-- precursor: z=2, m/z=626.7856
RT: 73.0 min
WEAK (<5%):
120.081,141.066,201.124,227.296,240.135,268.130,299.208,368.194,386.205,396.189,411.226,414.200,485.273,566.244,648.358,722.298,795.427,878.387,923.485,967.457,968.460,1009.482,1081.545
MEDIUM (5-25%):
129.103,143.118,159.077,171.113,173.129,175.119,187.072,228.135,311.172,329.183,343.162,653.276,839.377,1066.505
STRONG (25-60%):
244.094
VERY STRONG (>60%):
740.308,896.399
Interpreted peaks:
| m/z | ion |
|---|---|
| 143.12 | int GL-CO |
| 159.08 | a2 |
| 171.11 | int GL |
| 175.12 | y1 |
| 187.07 | b2 |
| 228.14 | int GLG |
| 244.09 | b3 |
| 343.16 | int DGLG |
| 386.21 | a5 |
| 396.19 | b5-H2O |
| 414.20 | b5 |
| 566.24 | y4 |
| 653.28 | y5 |
| 722.30 | y6-H2O |
| 740.31 | y6 |
| 839.38 | y7 |
| 878.39 | y8-H2O |
| 896.40 | y8 |
| 1009.48 | y9 |
| 1066.51 | y10 |
Proposed peptide: ADGLGVSSC[Methylthio]IER, confident
Elemental formula: C49H85N15O19S2; Theoretical neutral mass: 1251.5588 Da; Explained intensity: 78%; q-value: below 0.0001; Observed mass: 1251.557 Da

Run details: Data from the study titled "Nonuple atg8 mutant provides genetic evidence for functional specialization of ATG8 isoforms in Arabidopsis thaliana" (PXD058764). The sample comes from Arabidopsis thaliana. Sample conditions: strain: Col-0; material: seedlings, 7-day-old; extract: streptavidin pull-down of biotinylated proteins, on-bead trypsin digest. Proteolytic enzyme: trypsin. Mass spectrometer Orbitrap Exploris 480, fragmentation HCD.